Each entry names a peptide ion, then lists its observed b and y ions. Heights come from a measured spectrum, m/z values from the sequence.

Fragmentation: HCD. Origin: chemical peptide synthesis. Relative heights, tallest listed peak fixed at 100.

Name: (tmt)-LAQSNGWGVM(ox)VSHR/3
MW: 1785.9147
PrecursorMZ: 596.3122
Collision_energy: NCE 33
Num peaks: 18
175.1190 31 y1
312.1779 6 y2
323.1605 14 y5^2
343.2543 15 b1
372.6947 5 y6^2
399.2099 38 y3
401.2054 18 y7^2
414.2914 34 b2
498.2783 38 y4
542.3500 52 b3
629.3820 24 b4
645.3137 46 y5
743.4249 39 b5
800.4464 93 b6
801.4036 100 y7
986.5257 6 b7
1043.5471 27 b8
1142.6156 6 b9

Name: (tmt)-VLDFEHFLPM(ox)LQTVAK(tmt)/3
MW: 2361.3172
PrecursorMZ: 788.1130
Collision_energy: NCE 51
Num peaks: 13
329.2386 29 b1
376.2757 17 y1
442.3227 13 b2
447.3128 22 y2
485.7634 8 b6^2
546.3813 8 y3
557.3496 100 b3
647.4290 8 y4
704.4180 29 b4
775.4875 2 y5
833.4606 48 b5
888.5716 1 y6
970.5195 3 b6

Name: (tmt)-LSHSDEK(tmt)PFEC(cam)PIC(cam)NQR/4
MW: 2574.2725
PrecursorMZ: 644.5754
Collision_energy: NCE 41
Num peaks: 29
175.1190 70 y1
284.1762 38 b3^2
303.1775 10 y2
327.6923 20 b4^2
343.2543 38 b1
385.2057 65 b5^2
394.1976 8 y6^2
417.2205 19 y3
419.2397 52 b7^3
430.2863 65 b2
449.7270 27 b6^2
451.5907 17 b8^3
500.6135 5 b9^3
543.6277 6 b10^3
567.3452 25 b3
577.2511 93 y4
628.3560 77 b7^2
654.3773 5 b4
690.3351 38 y5
720.3604 4 b14^3
750.4166 13 b9^2
769.4042 29 b5
787.3879 100 y6
814.9379 18 b10^2
898.4468 16 b6
947.4186 19 y7
1076.4612 8 y8
1223.5295 3 y9
1320.5824 8 y10

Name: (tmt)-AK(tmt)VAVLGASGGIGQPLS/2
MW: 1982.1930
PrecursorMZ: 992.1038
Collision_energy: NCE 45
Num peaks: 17
219.1339 38 y2
301.2073 26 b1
316.1867 48 y3
584.8945 55 b8^2
628.4105 30 b9^2
656.9213 23 b10^2
658.4652 99 b2
685.4320 32 b11^2
757.5336 71 b3
828.5707 100 b4
927.6392 55 b5
1040.7233 16 b6
1097.7446 19 b7
1168.7819 7 b8
1255.8138 3 b9
1312.8353 4 b10
1369.8568 4 b11

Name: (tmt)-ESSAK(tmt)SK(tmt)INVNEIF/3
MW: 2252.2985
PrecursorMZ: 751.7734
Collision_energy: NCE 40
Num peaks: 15
166.0863 70 y1
279.1703 25 y2
359.2128 85 b1
446.2448 35 b2
481.2896 35 b5^2
524.8056 15 b6^2
603.3582 10 y8^2
604.3140 30 b4
703.4345 55 b7^2
759.9766 20 b8^2
816.9980 100 b9^2
866.5322 25 b10^2
923.5537 70 b11^2
961.5718 25 b5
988.0750 25 b12^2

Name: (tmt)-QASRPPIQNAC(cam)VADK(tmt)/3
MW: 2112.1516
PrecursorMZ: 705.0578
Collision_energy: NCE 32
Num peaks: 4
376.2757 100 y1
562.3398 33 y3
869.4489 100 b14^2
878.4723 33 y14^2

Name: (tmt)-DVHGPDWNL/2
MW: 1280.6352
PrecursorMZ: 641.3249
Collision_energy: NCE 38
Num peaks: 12
246.1448 2 y2
319.6766 18 b4^2
345.1971 21 b1
368.2030 6 b5^2
425.7165 100 b6^2
444.2656 30 b2
518.7561 8 b7^2
575.7776 14 b8^2
581.3245 39 b3
638.3459 21 b4
644.3038 1 y5
850.4257 9 b6

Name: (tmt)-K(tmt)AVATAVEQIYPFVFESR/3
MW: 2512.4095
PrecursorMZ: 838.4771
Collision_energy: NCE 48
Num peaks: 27
175.1190 29 y1
262.1510 44 y2
294.2177 14 b1^2
329.7362 43 b2^2
379.2704 63 b3^2
391.1936 6 y3
414.7890 73 b4^2
465.3128 100 b5^2
500.8314 80 b6^2
538.2620 12 y4
550.3656 24 b7^2
587.4281 37 b1
614.8869 17 b8^2
637.3304 12 y5
658.4652 25 b2
678.9162 5 b9^2
757.5336 23 b3
784.3988 11 y6
828.5707 19 b4
881.4516 27 y7
929.6184 18 b5
1000.6555 13 b6
1044.5149 5 y8
1099.7240 4 b7
1157.5990 2 y9
1228.7666 5 b8
1285.6576 3 y10

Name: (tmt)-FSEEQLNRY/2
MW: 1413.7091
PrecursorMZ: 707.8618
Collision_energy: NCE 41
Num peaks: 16
182.0812 5 y1
338.1823 17 y2
377.2386 41 b1
452.2252 11 y3
464.2707 33 b2
565.3093 34 y4
593.3132 86 b3
617.3249 11 b8^2
693.3679 30 y5
722.3558 100 b4
822.4105 57 y6
850.4144 86 b5
951.4531 8 y7
963.4985 15 b6
1038.4851 25 y8
1077.5414 22 b7

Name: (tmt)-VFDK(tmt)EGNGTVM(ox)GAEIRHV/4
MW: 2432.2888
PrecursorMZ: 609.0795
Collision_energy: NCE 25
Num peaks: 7
464.7371 50 y8^2
514.2713 25 y9^2
653.3729 50 y5
703.8876 100 b9^2
753.4219 100 b10^2
781.4315 75 y7
928.4669 25 y8

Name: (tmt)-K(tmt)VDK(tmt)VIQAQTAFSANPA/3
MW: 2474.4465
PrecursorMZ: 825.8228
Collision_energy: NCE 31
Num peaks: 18
187.1077 100 y2
301.1506 9 y3
401.2654 3 b3^2
579.8943 2 b4^2
587.4281 3 b1
629.4285 5 b5^2
685.9706 9 b6^2
749.9998 16 b7^2
785.5184 12 b8^2
801.5234 7 b3
849.5477 24 b9^2
900.0715 19 b10^2
935.5901 36 b11^2
1009.1243 18 b12^2
1052.6403 14 b13^2
1088.1588 11 b14^2
1145.1803 32 b15^2
1370.9338 2 b6

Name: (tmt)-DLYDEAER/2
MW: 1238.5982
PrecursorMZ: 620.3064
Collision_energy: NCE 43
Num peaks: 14
175.1190 100 y1
304.1616 7 y2
345.1971 54 b1
375.1987 28 y3
458.2812 33 b2
504.2412 48 y4
619.2682 6 y5
621.3445 19 b3
736.3715 62 b4
782.3315 6 y6
865.4141 24 b5
895.4156 22 y7
936.4512 6 b6
1065.4938 4 b7

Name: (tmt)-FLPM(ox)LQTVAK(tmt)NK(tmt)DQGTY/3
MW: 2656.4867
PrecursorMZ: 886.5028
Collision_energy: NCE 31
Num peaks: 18
377.2386 78 b1
490.3227 100 b2
706.4009 9 y8^2
734.4108 11 b4
741.9195 11 y9^2
791.4537 15 y10^2
802.4860 10 b10^2
841.9775 11 y11^2
847.4949 5 b5
859.5074 45 b11^2
906.0068 8 y12^2
940.4937 7 y6
962.5488 8 y13^2
975.5535 8 b6
1054.5366 12 y7
1084.5929 26 y15^2
1141.1350 9 y16^2
1482.8317 5 y9